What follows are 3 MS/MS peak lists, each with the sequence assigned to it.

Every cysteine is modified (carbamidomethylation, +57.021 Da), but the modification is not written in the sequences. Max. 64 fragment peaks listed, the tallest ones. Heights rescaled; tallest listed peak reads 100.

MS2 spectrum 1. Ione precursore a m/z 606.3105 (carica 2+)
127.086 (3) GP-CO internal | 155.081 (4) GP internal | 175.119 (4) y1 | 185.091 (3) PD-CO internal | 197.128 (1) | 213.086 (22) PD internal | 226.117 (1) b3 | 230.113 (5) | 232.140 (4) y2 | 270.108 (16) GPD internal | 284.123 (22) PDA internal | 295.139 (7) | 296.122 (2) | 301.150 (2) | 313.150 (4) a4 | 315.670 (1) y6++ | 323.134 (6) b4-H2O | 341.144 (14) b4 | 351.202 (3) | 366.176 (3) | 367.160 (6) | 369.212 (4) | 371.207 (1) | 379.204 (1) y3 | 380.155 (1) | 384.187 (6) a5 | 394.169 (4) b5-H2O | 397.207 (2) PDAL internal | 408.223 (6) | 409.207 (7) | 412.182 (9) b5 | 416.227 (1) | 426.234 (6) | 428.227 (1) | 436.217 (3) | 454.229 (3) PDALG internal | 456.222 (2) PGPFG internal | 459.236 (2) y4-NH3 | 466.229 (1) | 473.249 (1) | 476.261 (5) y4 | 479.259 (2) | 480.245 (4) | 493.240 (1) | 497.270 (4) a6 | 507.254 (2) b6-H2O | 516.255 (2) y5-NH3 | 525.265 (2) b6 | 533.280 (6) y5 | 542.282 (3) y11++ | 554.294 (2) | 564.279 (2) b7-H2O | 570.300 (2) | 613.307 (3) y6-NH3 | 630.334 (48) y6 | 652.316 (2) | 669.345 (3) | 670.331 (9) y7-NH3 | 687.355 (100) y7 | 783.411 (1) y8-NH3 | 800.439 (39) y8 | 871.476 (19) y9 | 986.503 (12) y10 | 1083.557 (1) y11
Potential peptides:
1. AGPDALGPGPFGR, 0.99
Error: -2.5 ppm
Matched intensity: 83%
Bond coverage: 11 of 12

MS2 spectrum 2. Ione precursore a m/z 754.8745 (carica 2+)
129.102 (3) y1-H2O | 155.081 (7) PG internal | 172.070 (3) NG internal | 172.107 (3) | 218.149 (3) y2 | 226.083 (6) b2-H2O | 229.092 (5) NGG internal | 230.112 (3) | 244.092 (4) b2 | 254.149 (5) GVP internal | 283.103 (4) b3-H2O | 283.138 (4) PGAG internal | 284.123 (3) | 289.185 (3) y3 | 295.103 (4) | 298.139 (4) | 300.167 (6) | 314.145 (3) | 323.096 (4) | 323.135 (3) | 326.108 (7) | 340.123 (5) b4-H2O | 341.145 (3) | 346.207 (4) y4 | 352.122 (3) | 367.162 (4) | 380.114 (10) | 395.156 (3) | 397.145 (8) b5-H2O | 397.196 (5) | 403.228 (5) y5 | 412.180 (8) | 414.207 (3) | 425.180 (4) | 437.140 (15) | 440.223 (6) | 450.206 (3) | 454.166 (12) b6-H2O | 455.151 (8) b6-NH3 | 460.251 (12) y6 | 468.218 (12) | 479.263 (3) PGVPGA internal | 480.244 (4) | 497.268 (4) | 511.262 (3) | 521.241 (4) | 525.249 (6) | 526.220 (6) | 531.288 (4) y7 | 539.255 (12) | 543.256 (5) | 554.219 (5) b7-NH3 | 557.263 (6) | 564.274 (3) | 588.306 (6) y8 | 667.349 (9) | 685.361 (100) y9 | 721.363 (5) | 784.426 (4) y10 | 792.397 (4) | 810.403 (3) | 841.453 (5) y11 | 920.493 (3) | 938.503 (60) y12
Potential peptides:
1. ENGGGGVPGVPGAGGGAAK, 0.99
Error: -2.3 ppm
Matched intensity: 59%
Bond coverage: 12 of 18

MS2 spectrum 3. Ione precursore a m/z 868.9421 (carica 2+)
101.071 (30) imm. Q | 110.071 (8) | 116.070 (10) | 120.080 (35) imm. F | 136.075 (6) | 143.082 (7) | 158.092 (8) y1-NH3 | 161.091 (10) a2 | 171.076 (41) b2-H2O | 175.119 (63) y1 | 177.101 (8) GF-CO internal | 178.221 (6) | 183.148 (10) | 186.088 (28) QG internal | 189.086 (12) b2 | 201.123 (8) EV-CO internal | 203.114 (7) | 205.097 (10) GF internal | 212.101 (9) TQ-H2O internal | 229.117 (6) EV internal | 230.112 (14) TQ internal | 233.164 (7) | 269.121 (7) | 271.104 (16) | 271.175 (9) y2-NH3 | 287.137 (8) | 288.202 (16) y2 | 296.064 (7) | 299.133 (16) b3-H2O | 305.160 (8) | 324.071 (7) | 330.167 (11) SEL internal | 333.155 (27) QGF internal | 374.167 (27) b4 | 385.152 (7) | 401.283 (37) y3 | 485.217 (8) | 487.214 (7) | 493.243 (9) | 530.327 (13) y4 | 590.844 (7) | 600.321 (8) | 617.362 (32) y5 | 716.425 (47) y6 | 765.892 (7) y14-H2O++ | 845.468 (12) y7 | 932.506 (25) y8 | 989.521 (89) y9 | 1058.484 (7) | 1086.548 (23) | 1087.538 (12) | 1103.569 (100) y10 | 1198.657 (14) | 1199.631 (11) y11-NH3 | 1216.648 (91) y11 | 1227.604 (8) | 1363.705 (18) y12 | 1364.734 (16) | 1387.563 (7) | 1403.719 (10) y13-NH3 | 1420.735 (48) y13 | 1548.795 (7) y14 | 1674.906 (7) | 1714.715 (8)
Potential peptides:
1. STQGFLNGSEVSELLR, 0.99
Error: -2.5 ppm
Matched intensity: 78%
Bond coverage: 14 of 15

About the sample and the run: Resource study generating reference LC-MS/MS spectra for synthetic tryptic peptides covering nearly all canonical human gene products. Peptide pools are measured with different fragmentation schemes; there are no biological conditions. Recorded for this sample: run type: standard. Fragmentation | HCD. Source: synthetic peptides.